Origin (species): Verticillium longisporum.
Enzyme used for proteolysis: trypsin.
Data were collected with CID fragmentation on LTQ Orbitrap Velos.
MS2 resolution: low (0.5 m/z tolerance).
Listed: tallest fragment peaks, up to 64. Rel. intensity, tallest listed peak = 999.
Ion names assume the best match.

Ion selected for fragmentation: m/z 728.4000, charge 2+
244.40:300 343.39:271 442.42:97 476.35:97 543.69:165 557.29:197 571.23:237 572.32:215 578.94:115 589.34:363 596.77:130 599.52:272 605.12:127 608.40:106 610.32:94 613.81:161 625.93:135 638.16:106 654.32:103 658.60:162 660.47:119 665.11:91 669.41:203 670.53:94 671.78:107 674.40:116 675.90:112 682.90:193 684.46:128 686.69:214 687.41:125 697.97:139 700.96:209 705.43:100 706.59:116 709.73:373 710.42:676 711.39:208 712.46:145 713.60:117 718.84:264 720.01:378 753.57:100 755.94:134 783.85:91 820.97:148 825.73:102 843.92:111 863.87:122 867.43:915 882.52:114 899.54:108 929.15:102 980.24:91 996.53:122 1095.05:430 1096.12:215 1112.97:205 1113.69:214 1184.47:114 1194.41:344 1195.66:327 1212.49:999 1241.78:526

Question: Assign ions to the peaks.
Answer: 244.40: y(2), 343.39: y(3), 442.42: y(4), 476.35: b(4), 557.29: y(5), 571.23: b(5)-H2O, 589.34: b(5), 867.43: y(7), 882.52: b(7)-NH3, 899.54: b(7), 996.53: b(8)-H2O, 1113.69: b(9), 1212.49: b(10), 1241.78: y(10)

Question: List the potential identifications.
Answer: ITFNLFYDVVPK [secure]